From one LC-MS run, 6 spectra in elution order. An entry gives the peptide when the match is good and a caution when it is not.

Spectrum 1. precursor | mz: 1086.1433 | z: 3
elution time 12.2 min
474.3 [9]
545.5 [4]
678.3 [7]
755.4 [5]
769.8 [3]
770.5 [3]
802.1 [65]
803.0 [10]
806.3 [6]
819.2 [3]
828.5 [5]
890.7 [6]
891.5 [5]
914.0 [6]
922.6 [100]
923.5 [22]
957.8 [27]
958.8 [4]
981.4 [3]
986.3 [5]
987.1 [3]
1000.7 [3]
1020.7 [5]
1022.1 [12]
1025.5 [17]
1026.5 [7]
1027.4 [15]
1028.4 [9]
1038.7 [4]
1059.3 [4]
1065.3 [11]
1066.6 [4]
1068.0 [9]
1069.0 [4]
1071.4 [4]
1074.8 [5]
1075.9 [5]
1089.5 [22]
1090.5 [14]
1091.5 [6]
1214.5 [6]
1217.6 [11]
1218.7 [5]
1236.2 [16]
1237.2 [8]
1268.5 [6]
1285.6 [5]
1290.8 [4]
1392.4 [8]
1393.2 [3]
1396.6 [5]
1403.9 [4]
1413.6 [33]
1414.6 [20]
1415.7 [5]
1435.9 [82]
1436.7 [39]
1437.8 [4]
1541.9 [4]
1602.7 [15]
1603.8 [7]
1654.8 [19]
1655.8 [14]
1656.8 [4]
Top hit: GSNGAP[Oxidation]GNDGAKGDAGAP[Oxidation]GAP[Oxidation]GSQGAP[Oxidation]GLQGM[Oxidation]P[Oxidation]GER
Probability: 35%
Labelled peaks: 474.3 [y4], 678.3 [y6], 802.1 [y16^2], 806.3 [y7], 922.6 [y19^2], 957.8 [y31^3 or y20^2], 1020.7 [b24^2], 1022.1 [y22^2], 1025.5 [b12-NH3], 1026.5 [b12-NH3 13C], 1089.5 [y10], 1090.5 [y10 13C], 1214.5 [b14], 1217.6 [y12], 1218.7 [y12 13C], 1236.2 [y27^2], 1268.5 [b15-NH3], 1285.6 [b15], 1392.4 [b32^2], 1396.6 [b17-NH3], 1413.6 [b17], 1435.9 [y31^2], 1541.9 [b35^2], 1602.7 [y16], 1603.8 [y16 13C], 1654.8 [b20]

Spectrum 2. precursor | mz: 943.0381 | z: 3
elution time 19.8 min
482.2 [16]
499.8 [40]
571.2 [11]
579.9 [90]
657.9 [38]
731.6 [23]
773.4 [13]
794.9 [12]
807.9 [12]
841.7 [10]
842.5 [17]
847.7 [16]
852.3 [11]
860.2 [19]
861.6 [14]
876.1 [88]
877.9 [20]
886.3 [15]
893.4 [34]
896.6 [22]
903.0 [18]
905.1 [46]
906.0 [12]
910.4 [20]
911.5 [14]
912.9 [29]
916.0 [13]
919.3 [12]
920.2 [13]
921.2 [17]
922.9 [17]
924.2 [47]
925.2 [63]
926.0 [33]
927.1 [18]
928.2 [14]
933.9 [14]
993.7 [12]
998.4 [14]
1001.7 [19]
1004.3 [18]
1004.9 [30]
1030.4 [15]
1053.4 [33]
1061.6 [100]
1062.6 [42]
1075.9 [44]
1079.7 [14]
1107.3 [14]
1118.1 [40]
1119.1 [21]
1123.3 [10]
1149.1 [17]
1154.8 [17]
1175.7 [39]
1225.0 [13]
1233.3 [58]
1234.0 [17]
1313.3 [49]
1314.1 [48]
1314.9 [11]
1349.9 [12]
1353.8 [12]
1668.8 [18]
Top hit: NSC[Carbamidomethyl]DDINEC[Carbamidomethyl]EQFGVC[Carbamidomethyl]PQNC[Carbamidomethyl]HNTK as its M+1 isotope
Probability: 98%
Bond coverage: 12 of 22
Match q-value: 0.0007
Protein match: Low-density lipoprotein receptor-related protein 2 (LRP2, F6ZGI6)
Taxon: Equus caballus
Residues whose order the peaks leave open: C3-D4, E8-C9, E10-Q11, G13-V14, P16-Q17, N18-K23
Labelled peaks: 482.2 [y4-NH3 or y12-H2O^3], 499.8 [y8^2], 579.9 [y9^2], 657.9 [y11^2], 731.6 [y12^2], 773.4 [y6], 860.2 [y14^2], 876.1 [y21^3], 905.1 [y22^3], 998.4 [y8], 1004.9 [y16^2], 1061.6 [y17^2], 1118.1 [y18^2], 1175.7 [y19^2], 1233.3 [y20^2 or b20^2], 1313.3 [y21^2], 1668.8 [b14]

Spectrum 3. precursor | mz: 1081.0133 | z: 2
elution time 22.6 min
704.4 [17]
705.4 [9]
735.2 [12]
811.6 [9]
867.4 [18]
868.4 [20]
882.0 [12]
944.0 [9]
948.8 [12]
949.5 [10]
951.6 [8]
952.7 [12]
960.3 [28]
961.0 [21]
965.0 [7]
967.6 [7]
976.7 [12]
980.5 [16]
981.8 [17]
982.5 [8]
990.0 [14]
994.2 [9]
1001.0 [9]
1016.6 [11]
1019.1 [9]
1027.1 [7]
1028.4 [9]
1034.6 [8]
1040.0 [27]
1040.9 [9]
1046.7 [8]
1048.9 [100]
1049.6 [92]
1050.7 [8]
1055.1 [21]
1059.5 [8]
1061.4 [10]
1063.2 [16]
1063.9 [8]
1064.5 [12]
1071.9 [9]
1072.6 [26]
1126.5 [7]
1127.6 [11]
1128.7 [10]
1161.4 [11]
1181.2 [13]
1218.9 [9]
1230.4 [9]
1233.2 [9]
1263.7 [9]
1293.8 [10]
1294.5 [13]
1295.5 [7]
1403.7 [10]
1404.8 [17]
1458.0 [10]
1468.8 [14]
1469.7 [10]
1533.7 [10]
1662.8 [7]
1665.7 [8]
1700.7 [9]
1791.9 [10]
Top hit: LQKEEEM[Oxidation]EFLYNENTVK as its M+1 isotope
Probability: 80%
Alternative assignments: LQ[Deamidated]KEEEM[Oxidation]EFLYNENTVK 5%
Either deamidation, or the instrument picked a heavier isotope.
Protein match: Isoleucine--tRNA ligase, cytoplasmic (IARS1, A0A5F5PJ23)
Taxon: Equus caballus
Labelled peaks, taking the likeliest candidate: 704.4 [y6], 705.4 [y6 13C], 867.4 [y7], 980.5 [y8], 1127.6 [y9], 1403.7 [y11]

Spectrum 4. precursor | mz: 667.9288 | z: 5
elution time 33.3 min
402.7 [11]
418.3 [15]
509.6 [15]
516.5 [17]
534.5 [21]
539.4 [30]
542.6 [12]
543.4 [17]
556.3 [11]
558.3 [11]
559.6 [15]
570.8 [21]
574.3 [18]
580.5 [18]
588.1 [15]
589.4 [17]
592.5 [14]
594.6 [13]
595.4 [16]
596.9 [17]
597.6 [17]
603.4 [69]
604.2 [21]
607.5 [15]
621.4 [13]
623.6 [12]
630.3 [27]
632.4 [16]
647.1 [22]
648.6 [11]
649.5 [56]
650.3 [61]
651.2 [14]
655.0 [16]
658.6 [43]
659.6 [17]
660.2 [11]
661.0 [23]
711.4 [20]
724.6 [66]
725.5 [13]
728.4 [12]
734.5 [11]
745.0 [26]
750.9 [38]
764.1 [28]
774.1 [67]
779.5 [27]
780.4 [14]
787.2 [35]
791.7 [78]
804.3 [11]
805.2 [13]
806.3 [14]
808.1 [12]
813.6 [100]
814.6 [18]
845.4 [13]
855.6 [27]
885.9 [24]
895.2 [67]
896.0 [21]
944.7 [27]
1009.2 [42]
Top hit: TAADHHTITHPGTGEVYVELQELVM[Oxidation]DGKNR as its M+1 isotope
Probability: 90%
Bond coverage: 8 of 29
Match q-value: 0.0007
Protein match: Anion exchange protein (SLC4A1, Q2Z1P9)
Taxon: Equus caballus
Residues whose order the peaks leave open: T1-H10, P11-E15, Q21-M25, D26-R30
Labelled peaks: 543.4 [b10^2], 589.4 [y5], 603.4 [y10^2], 724.6 [y12^2], 750.9 [y20^3], 764.1 [b15^2], 774.1 [y13^2], 813.6 [b16^2], 895.2 [b17^2], 944.7 [b18^2], 1009.2 [b19^2]

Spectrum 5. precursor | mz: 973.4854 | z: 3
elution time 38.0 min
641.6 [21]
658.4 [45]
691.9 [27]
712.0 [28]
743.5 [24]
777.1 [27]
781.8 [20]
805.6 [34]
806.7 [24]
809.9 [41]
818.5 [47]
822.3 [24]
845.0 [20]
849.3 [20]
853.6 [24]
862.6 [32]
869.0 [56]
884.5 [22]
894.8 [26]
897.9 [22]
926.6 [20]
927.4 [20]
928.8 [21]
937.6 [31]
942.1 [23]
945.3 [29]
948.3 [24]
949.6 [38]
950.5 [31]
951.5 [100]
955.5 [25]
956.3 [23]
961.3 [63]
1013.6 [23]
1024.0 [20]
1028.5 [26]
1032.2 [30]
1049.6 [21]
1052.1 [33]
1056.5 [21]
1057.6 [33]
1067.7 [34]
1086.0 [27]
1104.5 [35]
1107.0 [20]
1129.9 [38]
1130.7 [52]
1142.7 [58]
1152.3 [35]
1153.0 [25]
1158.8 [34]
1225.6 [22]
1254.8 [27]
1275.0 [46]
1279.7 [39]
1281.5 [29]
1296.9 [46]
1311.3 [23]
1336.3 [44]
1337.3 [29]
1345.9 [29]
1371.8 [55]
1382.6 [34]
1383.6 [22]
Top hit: QVVSNLQDKYVFITGC[Carbamidomethyl]DSGFGNQLAR as its M+2 isotope
Probability: 99%
Bond coverage: 13 of 25
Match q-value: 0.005
Protein match: Retinol dehydrogenase 16 (LOC100061740, A0A9L0RZ54)
Taxon: Equus caballus
Residues whose order the peaks leave open: Q1-D8, K9-V11, F12-I13, G15-C16, N22-Q23
Labelled peaks: 641.6 [b6 or y12^2], 658.4 [y6], 691.9 [y13^2], 805.6 [y7], 818.5 [b14^2], 822.3 [y15^2], 862.6 [y8], 884.5 [b8], 927.4 [b16^2], 949.6 [y9], 1028.5 [b18^2], 1056.5 [b19^2], 1158.8 [b21^2], 1275.0 [b11], 1279.7 [b23^2], 1281.5 [y12], 1336.3 [b24^2], 1371.8 [b25^2], 1382.6 [y13], 1383.6 [y13 13C]

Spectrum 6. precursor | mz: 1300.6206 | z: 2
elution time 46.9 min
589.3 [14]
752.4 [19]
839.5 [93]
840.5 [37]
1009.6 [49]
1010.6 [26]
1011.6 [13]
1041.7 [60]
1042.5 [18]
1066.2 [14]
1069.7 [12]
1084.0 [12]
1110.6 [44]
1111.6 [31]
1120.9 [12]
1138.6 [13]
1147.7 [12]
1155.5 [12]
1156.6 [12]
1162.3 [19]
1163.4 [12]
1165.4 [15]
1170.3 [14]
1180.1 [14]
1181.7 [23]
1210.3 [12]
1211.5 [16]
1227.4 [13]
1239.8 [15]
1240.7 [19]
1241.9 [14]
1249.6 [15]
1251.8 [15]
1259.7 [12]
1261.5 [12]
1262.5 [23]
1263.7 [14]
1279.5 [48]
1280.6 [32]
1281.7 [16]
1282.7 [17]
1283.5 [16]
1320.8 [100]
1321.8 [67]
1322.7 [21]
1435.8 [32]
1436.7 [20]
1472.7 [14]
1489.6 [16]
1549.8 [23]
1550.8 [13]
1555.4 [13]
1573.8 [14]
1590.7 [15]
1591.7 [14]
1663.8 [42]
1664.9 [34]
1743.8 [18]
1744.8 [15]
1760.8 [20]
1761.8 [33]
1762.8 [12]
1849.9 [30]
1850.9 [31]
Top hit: FEGSESLWNNDPLTGISYQINSK as its M+1 isotope
Probability: 99%
Bond coverage: 11 of 22
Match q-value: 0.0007
Protein match: Macrophage mannose receptor 1 (MRC1, A0A3Q2KUR5)
Taxon: Equus caballus
Residues whose order the peaks leave open: F1-E2, G3-L7, P12-L13, G15-I16, Q19-K23
Labelled peaks: 589.3 [y5], 752.4 [y6], 839.5 [y7], 840.5 [y7 13C], 1009.6 [y9], 1010.6 [y9 13C], 1110.6 [y10], 1111.6 [y10 13C], 1162.3 [y21^2], 1261.5 [b11-H2O], 1262.5 [b11-NH3], 1263.7 [b11-NH3 13C], 1279.5 [b11], 1280.6 [b11 13C], 1320.8 [y12], 1321.8 [y12 13C], 1435.8 [y13], 1436.7 [y13 13C], 1472.7 [b13-NH3], 1489.6 [b13], 1549.8 [y14], 1550.8 [y14 13C], 1573.8 [b14-NH3], 1590.7 [b14], 1591.7 [b14 13C], 1663.8 [y15], 1664.9 [y15 13C], 1743.8 [b16-NH3], 1744.8 [b16-NH3 13C], 1760.8 [b16], 1849.9 [y16], 1850.9 [y16 13C]

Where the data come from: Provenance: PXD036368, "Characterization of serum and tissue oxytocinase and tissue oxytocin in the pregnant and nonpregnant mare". Species: Equus caballus. Protease for the digest: trypsin. Mass spectrometer: Orbitrap Fusion. Expect fragment mass errors of up to 0.5 m/z.